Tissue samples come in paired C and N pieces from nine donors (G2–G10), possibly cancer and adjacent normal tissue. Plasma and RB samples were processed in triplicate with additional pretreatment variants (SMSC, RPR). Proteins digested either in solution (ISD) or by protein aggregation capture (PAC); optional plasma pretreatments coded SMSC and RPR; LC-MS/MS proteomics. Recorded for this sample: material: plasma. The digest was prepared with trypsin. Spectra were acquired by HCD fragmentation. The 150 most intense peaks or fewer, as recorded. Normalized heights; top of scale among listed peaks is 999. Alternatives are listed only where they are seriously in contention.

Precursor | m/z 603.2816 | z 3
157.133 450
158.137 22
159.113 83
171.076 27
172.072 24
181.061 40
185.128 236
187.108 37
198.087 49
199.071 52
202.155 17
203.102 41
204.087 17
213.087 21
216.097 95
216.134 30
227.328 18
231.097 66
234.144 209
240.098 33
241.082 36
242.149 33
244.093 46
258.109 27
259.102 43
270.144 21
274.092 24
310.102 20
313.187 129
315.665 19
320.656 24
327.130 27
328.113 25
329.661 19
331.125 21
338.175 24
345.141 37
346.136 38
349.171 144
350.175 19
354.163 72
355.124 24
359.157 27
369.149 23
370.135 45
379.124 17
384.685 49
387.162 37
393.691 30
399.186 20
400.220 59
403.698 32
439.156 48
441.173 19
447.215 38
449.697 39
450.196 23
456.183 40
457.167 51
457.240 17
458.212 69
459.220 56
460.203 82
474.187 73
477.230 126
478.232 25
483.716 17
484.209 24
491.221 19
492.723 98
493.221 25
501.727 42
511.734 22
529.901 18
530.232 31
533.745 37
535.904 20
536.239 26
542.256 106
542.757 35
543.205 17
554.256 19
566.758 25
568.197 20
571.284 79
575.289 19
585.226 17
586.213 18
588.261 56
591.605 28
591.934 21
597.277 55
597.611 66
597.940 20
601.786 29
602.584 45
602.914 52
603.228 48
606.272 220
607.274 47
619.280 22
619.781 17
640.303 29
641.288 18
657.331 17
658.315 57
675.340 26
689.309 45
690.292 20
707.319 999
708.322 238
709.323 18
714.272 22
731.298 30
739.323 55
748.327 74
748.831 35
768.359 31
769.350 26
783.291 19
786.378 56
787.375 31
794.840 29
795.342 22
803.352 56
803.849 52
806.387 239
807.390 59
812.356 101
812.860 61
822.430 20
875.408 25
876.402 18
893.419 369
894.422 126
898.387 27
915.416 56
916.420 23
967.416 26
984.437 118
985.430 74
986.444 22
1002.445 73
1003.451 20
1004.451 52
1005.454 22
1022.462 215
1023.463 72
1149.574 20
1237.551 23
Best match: ALQSGNSQESVTEQDSK
Reliability: 99%
PTMs: none
Calculated monoisotopic mass: 1806.8232 Da
Bonds covered: 14 of 16
Observed mass: 1806.823 Da
Fragment ions: y6 707.319 | a2 157.133 | y8 893.419 | y7 806.387 | y6 iso1 708.322 | b2 185.128 | y5 606.272 | y9 1022.462 | y2 234.144 | y3 349.171 | b3 313.187 | y4 477.230 | y8 iso1 894.422 | b10-H2O 984.437 | y15++ 812.356 | internal QS 216.097 | internal SV-CO 159.113 | y4-NH3 460.203 | b6 571.284 | y14++ 748.327 | b10 1002.445 | y6++ 354.163 | y9 iso1 1023.463 | prec-NH3+++ 597.611 | internal TE 231.097 | y15++ iso1 812.860 | b4 400.220 | y7 iso1 807.390 | b7 658.315 | b8 786.378 | y5-H2O 588.261 | b9 915.416 | y4-H2O 459.220 | y15-H2O++ 803.352 | y14-H2O++ 739.323 | prec-H2O+++ 597.277 | y9-H2O 1004.451 | y15-H2O++ iso1 803.849 | internal QS-H2O 198.087 | y5 iso1 607.274 | internal QD 244.093 | y6-H2O 689.309 | internal SGN 259.102 | internal TE-CO 203.102 | y8++ 447.215 | internal SGNS 346.136 | internal QSGN 387.162 | internal SQE 345.141 | internal SV 187.108 | y14++ iso1 748.831 | internal LQ 242.149 | internal QE-H2O 240.098 | y7++ 403.698 | b8-H2O 768.359 | b8 iso1 787.375 | y2-H2O 216.134 | b7-H2O 640.303 | internal TEQ 359.157 | internal QE 258.109 | b9-NH3 898.387 | internal SQE-H2O 327.130 | b8-NH3 769.350 | y4 iso1 478.232 | y10-H2O++ 566.758 | y8-H2O 875.408 | internal GN 172.072 | y11 1237.551 | b9 iso1 916.420 | y11++ 619.280 | y9++ 511.734 | y9-H2O iso1 1005.454 | a2 iso1 158.137 | internal TE-H2O 213.087 | internal QDS 331.125 | y6-NH3 690.292 | b10 iso1 1003.451 | prec-NH3+++ iso1 597.940 | y3 iso1 350.175 | b6-NH3 554.256 | b7-NH3 641.288 | y6 iso2 709.323 | b5 457.240 | y11++ iso1 619.781